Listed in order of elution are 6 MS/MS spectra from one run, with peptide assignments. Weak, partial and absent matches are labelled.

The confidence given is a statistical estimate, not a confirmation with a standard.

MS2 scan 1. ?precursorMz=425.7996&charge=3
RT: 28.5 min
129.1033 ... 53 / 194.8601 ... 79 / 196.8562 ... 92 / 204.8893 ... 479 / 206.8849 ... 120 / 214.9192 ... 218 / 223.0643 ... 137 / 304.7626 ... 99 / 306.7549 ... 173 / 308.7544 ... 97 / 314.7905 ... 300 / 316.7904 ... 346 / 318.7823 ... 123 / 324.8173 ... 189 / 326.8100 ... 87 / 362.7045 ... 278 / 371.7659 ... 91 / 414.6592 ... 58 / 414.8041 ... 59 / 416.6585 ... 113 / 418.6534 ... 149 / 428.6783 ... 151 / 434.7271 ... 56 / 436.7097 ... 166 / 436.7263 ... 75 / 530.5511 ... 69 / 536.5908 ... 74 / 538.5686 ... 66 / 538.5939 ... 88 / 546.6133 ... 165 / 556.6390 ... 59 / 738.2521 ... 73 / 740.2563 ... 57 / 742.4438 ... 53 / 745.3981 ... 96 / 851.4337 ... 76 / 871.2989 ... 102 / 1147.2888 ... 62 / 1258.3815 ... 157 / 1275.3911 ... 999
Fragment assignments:
871.2989,y7
129.1033,y1-H2O
1275.3911,precursor
ID: C[Carbamidomethyl]EDPC[Carbamidomethyl]EGENK plus a calcium ion in place of two protons (+37.947 Da), site not determined, tentative

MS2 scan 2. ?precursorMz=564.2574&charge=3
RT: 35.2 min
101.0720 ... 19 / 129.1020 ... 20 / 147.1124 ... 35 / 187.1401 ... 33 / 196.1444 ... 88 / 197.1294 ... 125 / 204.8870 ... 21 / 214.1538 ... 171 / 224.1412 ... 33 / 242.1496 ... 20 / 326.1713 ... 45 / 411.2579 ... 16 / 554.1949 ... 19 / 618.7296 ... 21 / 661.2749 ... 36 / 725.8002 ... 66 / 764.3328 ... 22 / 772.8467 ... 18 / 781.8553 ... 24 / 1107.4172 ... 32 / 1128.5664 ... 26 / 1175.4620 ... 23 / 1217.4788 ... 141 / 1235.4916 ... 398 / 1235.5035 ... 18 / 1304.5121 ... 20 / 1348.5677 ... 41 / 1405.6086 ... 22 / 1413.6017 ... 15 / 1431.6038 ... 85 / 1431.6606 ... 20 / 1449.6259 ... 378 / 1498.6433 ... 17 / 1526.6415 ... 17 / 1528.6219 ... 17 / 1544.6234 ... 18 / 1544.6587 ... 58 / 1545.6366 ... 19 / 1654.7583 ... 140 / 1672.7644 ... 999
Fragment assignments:
147.1124,y1 +K
1235.4916,y10
1348.5677,y11 +I
1449.6259,y12 +T
781.8553,y13(2+) +I
242.1496,b2 +QI
1544.6587,b13
129.1020,y1-H2O
1217.4788,y10-H2O
1431.6038,y12-H2O
224.1412,b2-H2O
326.1713,b3-NH3
1526.6415,b13-H2O
101.0720,a1
214.1538,a2
ID: QITIPSQEQEHSQK and a calcium ion in place of two protons (+37.947 Da), position not fixed by the fragments, tentative

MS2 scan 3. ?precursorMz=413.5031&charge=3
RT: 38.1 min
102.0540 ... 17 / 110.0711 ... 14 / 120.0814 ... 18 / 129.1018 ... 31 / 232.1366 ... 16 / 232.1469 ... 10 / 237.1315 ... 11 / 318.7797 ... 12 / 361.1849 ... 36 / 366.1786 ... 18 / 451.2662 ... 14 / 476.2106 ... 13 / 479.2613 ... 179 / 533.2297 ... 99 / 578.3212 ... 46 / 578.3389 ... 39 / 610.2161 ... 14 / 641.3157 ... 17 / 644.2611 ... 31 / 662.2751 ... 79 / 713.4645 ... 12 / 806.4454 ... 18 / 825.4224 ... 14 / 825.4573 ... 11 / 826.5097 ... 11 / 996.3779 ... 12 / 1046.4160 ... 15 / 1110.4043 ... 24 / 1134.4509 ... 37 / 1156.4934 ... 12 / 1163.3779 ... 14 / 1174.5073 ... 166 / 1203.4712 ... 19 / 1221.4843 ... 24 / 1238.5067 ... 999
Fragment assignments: -
ID: no confident match

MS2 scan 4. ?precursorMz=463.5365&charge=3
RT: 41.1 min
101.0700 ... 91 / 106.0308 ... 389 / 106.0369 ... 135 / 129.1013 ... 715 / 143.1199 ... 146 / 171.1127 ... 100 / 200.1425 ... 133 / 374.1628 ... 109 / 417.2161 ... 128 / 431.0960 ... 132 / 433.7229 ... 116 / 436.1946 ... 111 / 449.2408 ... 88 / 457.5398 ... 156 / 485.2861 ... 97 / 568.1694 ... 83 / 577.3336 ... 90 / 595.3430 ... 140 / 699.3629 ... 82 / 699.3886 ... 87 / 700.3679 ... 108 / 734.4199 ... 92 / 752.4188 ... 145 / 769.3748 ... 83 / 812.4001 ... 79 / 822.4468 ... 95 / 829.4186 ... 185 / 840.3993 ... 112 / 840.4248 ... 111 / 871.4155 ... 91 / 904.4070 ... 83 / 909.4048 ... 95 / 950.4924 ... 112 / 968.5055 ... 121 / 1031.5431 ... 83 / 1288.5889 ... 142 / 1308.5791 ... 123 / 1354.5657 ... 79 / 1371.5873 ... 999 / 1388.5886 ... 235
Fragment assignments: -
ID: none found

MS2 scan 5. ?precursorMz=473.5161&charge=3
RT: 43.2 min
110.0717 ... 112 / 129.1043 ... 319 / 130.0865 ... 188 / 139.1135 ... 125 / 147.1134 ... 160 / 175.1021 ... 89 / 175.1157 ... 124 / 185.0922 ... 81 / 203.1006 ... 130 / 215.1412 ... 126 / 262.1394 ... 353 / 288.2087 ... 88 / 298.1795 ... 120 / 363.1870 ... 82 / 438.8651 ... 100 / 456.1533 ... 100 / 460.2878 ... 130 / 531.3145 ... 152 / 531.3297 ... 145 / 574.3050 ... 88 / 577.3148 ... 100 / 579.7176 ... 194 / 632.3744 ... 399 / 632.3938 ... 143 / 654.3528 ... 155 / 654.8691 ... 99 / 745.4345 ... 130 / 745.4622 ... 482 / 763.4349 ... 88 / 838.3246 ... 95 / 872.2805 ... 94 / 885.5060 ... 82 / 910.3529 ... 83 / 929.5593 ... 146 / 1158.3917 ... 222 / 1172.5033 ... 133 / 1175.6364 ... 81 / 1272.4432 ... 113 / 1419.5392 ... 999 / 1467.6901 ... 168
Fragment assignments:
147.1134,y1 +K
262.1394,y2 +D
872.2805,b8
1272.4432,b12
130.0865,y1-NH3
ID: SC[Carbamidomethyl]DASLAELGDDK with a calcium ion in place of two protons (+37.947 Da) (unlocalised), tentative

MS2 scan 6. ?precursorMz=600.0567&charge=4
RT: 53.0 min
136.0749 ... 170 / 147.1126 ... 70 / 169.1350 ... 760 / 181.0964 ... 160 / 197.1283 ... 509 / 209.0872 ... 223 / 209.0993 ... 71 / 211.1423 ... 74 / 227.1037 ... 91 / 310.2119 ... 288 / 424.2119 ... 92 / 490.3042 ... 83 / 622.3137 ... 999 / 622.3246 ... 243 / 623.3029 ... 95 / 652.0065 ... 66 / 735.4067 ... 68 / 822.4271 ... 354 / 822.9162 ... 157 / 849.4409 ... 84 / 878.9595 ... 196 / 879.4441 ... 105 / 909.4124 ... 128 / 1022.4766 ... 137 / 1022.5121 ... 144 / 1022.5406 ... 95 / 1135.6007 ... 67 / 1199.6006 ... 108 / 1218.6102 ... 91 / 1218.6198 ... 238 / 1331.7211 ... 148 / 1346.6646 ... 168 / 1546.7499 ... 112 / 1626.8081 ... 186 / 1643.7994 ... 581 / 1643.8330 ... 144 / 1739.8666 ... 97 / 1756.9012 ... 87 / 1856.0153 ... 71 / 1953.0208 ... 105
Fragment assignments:
147.1126,y1 +K
424.2119,y3 +NY
622.3246,y5 +PT
735.4067,y6 +I
849.4409,y8 +GG
227.1037,b2 +EP
822.9162,b15-H2O(2+)
879.4441,b16-H2O(2+)
136.0749,immonium Y
ID: EPIPVLPTVHYNM[Carbamidomethyl]GGIPTNYK, doubtful; or EPIPVLPTVH[Carbamidomethyl]YNMGGIPTNYK, doubtful
The site of the modification is ambiguous.

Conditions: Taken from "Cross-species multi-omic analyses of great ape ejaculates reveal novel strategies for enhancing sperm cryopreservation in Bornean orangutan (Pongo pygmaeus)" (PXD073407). The study covers Pan troglodytes and Pongo pygmaeus. Digestion: trypsin. Acquisition instrument: Orbitrap Fusion.